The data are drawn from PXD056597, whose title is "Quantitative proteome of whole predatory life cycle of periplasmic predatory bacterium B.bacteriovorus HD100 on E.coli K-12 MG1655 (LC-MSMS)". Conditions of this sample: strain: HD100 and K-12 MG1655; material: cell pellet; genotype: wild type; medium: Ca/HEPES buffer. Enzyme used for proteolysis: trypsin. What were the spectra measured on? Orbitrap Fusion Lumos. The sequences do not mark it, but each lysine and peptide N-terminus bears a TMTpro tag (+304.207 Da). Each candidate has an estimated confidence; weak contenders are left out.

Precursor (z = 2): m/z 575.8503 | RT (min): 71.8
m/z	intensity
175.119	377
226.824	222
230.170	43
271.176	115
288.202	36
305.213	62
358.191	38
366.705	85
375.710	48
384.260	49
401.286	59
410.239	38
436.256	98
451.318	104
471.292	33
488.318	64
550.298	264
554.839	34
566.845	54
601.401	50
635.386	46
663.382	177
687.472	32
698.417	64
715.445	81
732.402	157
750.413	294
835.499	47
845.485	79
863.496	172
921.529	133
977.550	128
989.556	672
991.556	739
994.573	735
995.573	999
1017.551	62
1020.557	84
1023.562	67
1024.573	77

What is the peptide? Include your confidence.
MNISLLR
Posterior probability: 0.99

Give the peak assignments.
y1: 175.119
y2-NH3: 271.176
y2: 288.202
intact tag: 305.213
y3-NH3: 384.260
y3: 401.286
b1: 436.256
y4-NH3: 471.292
y4: 488.318
b2: 550.298
parent-H2O^2+: 566.845
y5: 601.401
a3: 635.386
b3: 663.382
y6-NH3: 698.417
y6: 715.445
b4-H2O: 732.402
b4: 750.413
a5: 835.499
b5-H2O: 845.485
b5: 863.496